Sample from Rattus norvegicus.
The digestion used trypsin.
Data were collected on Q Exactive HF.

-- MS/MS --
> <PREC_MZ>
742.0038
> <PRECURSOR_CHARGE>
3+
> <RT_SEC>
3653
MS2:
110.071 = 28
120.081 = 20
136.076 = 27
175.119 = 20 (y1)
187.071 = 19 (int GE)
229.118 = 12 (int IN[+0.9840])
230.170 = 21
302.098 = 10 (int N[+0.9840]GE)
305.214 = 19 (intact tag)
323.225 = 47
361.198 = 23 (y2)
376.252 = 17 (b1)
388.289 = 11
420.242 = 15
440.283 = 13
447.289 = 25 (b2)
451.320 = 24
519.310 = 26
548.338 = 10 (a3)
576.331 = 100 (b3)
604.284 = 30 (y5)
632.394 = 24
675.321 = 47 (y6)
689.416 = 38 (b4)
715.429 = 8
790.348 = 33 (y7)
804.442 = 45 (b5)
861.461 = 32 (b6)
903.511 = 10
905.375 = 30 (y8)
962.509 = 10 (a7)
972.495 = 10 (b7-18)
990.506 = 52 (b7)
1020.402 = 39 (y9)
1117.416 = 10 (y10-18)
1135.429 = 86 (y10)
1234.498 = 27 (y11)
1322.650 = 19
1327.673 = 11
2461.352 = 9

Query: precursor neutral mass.
2222.990 Da. Working: subtract the proton mass 1.00728 from the m/z, then multiply by 3.

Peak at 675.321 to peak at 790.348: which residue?
The step is 115.027; aspartate (D) has residue mass 115.027 and matches it.

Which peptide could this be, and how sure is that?
[+304.2071]-AAEIN[+0.9840]GEVDDDDAGGEWR (confidence 0.99)

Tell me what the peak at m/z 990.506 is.
The ion b7 accounts for m/z 990.506: the first 7 residues (AAEINGE), charge 1+.

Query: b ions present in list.
b1, b2, b3, b4, b5, b6 and b7.